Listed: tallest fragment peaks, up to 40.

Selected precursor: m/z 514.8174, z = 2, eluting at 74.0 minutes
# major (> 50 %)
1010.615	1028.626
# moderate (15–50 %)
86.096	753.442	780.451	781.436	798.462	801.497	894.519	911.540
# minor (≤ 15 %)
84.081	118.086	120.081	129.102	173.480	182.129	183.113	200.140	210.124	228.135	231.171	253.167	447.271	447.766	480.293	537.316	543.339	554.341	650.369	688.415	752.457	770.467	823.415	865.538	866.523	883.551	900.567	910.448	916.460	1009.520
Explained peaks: y(1) +V 118.086; y(2) +L 231.171; y(6) 688.415; y(7) +I 801.497; y(8) +V 900.567; b(2) +QV 228.135; b(5) +IRG 554.341; b(7) +PF 798.462; b(8) +L 911.540; b(2)-H2O 210.124; b(4)-NH3 480.293; b(5)-NH3 537.316; b(7)-H2O 780.451; b(7)-NH3 781.436; b(8)-NH3 894.519; b(8)-H2O^2+ 447.271; b(8)-NH3^2+ 447.766; a(2) 200.140; a(7) 770.467; a(8) 883.551; p 1028.626; imm. L/I 86.096; imm. F 120.081
Ranked matches:
1. QVIRGPFLV [almost certain]
Formula: C49H81N13O11
Precursor mass error: +2.3 ppm
Bond coverage: 6 of 8
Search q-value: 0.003
Protein match: PDZ and LIM domain protein 5 (PDLIM5, Q96HC4)
Neutral mass: 1027.620 Da
Residues the ladder does not order: R4-G5, P6-F7

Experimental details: Taxonomy: Homo sapiens. Sample conditions: run type: fraction series; strain: SK-N-MC expressing HLA-A*02:01; material: cells; health: Ewing sarcoma; treatment: untreated; extract: HLA class I peptides (bb7.2 immunoprecipitation); fraction: 9. The analysis was done without digesting the sample with a protease. Spectra from Orbitrap Fusion.